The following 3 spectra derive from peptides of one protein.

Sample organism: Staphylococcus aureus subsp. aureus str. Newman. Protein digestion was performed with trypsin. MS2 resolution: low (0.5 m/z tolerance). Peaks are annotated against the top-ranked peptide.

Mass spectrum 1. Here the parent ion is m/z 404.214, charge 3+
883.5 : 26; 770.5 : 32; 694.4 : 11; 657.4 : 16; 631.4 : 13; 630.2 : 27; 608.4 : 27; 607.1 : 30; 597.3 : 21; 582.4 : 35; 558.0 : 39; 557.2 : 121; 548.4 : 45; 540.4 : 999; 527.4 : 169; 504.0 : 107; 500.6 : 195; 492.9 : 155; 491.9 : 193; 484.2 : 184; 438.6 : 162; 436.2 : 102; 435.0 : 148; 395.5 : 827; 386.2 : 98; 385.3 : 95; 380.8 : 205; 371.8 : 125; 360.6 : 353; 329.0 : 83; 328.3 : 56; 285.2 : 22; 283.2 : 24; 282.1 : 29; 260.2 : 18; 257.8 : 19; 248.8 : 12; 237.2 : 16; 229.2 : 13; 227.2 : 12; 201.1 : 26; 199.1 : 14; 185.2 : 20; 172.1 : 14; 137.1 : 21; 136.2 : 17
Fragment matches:
mz,ion
282.1,y2
770.5,y6
883.5,y7
491.9,y8(2+)
540.4,y9(2+)
360.6,y9(3+)
201.1,a2
Candidates, best first: {"MPVIYSTHPR[Label:13C(6)15N(4)]": "near certain"}

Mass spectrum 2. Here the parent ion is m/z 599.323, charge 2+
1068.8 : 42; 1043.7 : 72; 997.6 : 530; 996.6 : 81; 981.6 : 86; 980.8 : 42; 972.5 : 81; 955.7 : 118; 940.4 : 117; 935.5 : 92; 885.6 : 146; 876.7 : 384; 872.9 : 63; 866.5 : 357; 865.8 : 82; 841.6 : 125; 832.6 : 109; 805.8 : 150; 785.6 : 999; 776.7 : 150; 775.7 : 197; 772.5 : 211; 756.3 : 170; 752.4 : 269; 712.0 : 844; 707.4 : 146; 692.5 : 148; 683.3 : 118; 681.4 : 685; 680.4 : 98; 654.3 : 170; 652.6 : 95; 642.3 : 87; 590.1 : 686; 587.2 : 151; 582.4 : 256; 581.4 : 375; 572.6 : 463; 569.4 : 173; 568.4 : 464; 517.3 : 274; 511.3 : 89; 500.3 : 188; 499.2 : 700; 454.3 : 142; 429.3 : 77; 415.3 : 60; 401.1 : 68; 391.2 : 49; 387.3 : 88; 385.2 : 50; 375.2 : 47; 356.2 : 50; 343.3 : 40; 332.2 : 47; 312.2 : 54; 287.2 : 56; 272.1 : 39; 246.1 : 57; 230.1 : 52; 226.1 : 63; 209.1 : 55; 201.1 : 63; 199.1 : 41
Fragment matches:
mz,ion
226.1,y2
454.3,y4
568.4,y5
681.4,y6
752.4,y7
866.5,y8
997.6,y9
201.1,b2
332.2,b3
517.3,b5
972.5,b9
1043.7,b10
209.1,y2-NH3
429.3,b4-NH3
499.2,y9(2+) or b5-H2O
590.1,precursor-H2O(2+)
569.4,y5 13C
Candidates, best first: {"SLMNAINDIAK[Label:13C(6)15N(2)]": "near certain"}

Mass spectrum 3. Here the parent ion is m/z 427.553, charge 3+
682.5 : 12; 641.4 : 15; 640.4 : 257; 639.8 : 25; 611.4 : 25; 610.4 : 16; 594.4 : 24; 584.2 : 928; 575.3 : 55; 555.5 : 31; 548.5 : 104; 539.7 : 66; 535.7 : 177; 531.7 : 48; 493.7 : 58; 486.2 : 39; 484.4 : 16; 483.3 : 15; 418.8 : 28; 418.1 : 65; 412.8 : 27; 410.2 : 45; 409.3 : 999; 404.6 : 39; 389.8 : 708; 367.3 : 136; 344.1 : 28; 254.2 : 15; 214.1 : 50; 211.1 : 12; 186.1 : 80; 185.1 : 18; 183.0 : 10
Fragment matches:
mz,ion
214.1,y4(2+)
344.1,y6(2+)
412.8,y7(2+)
486.2,y8(2+)
535.7,y9(2+)
584.2,y10(2+)
389.8,y10(3+)
594.4,b5
548.5,b10(2+)
409.3,y4-H2O
Candidates, best first: {"IPVFHMEAGNR[Label:13C(6)15N(4)]": "near certain"}

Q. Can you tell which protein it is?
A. Capsular polysaccharide synthesis enzyme CapG (capG, A0A0H3K5M7).

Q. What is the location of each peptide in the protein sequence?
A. IPVFHMEAGNR (112-122), SLMNAINDIAK (218-228), MPVIYSTHPR (232-241).

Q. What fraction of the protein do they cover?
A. The peptides cover 32 of the 374 residues, i.e. 9%.